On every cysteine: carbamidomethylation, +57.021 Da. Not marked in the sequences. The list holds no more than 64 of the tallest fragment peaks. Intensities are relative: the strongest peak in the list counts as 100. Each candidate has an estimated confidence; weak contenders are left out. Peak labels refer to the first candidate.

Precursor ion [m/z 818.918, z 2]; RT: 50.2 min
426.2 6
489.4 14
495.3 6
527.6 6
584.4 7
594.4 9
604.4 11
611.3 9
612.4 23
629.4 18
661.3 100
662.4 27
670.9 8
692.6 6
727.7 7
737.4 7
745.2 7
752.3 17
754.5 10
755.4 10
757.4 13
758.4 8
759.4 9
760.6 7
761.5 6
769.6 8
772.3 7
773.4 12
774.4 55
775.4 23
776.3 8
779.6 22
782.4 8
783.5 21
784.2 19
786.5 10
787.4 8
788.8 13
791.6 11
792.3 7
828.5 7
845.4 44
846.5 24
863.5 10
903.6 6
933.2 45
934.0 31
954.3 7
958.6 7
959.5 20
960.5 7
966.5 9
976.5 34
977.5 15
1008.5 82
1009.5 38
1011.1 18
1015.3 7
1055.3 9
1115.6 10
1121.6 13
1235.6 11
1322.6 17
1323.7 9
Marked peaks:
  489.4 y(4)+
  604.4 y(5)+
  661.3 y(6)+
  774.4 y(7)+
  845.4 y(8)+
  1008.5 y(9)+
  1121.6 y(10)+
  1235.6 y(11)+
  1322.6 y(12)+
  629.4 b(6)+
  792.3 b(7)+
  863.5 b(8)+
  976.5 b(9)+
  757.4 y(7)-NH3+
  828.5 y(8)-NH3+
  611.3 b(6)-H2O+
  612.4 b(6)-NH3+
  958.6 b(9)-H2O+
  959.5 b(9)-NH3+
  662.4 y(6)+ M+1
  758.4 y(7)-NH3+ M+1
  846.5 y(8)+ M+1
  960.5 b(9)-NH3+ M+1
  977.5 b(9)+ M+1
  1009.5 y(9)+ M+1
  1323.7 y(12)+ M+1
Leading candidate: TNVSNIYAIGDVTNR - very high
Mods: none
Molecular formula: C69H113N21O25
Calculated mass: 1635.8216 Da
Share of listed intensity explained: 59%
Bonds covered: 9 of 14
Precursor neutral mass: 1635.821 Da

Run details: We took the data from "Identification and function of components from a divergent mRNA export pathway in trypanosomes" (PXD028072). This sample is of Trypanosoma cruzi Dm28c origin. The sample: strain: Dm28c; treatment: pull-down bait TcSub2. Digestion of the proteins employed trypsin. The peptides were measured on LTQ Orbitrap XL ETD. Expect fragment mass errors of up to 0.5 m/z.